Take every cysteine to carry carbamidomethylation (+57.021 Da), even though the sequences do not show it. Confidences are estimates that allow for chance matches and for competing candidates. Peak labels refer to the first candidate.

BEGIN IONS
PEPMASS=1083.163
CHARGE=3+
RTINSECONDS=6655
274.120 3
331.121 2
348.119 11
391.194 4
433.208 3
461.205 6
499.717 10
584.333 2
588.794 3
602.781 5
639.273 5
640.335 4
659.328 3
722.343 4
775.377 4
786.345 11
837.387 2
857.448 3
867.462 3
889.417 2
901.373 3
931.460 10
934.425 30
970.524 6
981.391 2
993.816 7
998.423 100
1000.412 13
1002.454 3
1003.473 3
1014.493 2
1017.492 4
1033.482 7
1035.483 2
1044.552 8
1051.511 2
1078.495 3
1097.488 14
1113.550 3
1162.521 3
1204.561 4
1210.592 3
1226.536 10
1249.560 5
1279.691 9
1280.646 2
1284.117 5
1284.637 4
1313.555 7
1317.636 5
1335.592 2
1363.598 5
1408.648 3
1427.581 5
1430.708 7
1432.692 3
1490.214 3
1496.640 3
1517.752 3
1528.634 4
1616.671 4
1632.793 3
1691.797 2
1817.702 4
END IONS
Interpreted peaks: y3 +SER 391.194 | y5 +TM(+15.99) 639.273 | y6 +F 786.345 | y7 +D 901.373 | y8 +P 998.423 | y8++ 499.717 | y9 +V 1097.488 | y10 +E 1226.536 | y11 +S 1313.555 | y13 +TN 1528.634 | b3 +M(+15.99)AE 348.119 | b4 +I 461.205 | b7 +GKE 775.377 | b9 +GV 931.460 | b10 +L 1044.552 | b11 +C 1204.561 | b11++ 602.781 | b12 +L 1317.636 | b12++ 659.328 | b14 +LS 1517.752 | b15 +D 1632.793 | y6-CH4SO 722.343 | y8-CH4SO 934.425 | y8-NH3 981.391 | y11-CH4SO 1249.560 | y12-CH4SO 1363.598 | a4 433.208 | int(LC) 274.120 | int(NSE) 331.121
Match: M(+15.99)AEIGKEGVLCLLSDSTNSEVPDFTM(+15.99)SER
Probability correct: 0.99
Mods: oxidation on M1 and oxidation on M26
Calculated mass: 3246.4730 Da
Explained intensity: 67%
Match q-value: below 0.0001
Source protein: Ribonuclease J (rnj, A0ABM5LVU7)
Location: 181-209
Organism: Bacillus atrophaeus
Neutral mass: 3246.467 Da

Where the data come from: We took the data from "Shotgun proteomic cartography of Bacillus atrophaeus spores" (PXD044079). Sampled organism(s): Bacillus atrophaeus ATCC 9372. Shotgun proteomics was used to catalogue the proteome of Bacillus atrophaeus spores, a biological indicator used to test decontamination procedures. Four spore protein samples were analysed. Recorded for this sample: strain: ATCC 9372; material: spores; extract: SDS-PAGE single band, trypsin digest. The proteins were cleaved with trypsin. The instrument used was Q Exactive HF.